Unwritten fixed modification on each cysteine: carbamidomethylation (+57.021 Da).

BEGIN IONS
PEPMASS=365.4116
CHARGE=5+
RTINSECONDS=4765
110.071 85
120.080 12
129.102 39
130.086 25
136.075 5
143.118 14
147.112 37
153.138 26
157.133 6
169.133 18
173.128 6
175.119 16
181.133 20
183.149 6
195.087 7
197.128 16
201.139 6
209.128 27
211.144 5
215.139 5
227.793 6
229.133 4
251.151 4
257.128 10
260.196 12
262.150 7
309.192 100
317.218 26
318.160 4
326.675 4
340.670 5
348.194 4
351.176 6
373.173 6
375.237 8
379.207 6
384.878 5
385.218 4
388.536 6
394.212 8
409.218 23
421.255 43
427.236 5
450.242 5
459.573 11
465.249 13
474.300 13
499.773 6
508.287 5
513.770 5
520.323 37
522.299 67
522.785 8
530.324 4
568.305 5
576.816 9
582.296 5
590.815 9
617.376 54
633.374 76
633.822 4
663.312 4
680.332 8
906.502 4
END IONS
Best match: KDEIGHILHHVNIGLK
How sure: 99%
Mods: none | Chemical formula: C82H135N25O22 | Precursor error: +0.1 ppm | Explained intensity: 33% | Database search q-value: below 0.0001 | Taxon: Mus musculus | Stretches of unproven order: K1-E3, I4-H6
Annotated peaks:
* 110.07 = H immonium
* 129.10 = y1-H2O
* 130.09 = y1-NH3
* 147.11 = y1
* 260.20 = y2
* 317.22 = y3
* 340.67 = b6^2
* 351.18 = internal HVN
* 373.17 = b3
* 394.21 = b10^3
* 421.26 = internal IGHI
* 427.24 = b11^3
* 465.25 = b12^3
* 513.77 = b9-NH3^2
* 582.30 = b10-NH3^2
* 590.82 = b10^2
* 663.31 = b6-NH3
* 680.33 = b6
* 906.50 = b8

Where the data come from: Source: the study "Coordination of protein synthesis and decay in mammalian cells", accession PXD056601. The sample derives from Mus musculus. Proteins were digested with trypsin. Spectra from Orbitrap Exploris 480, fragmentation method HCD.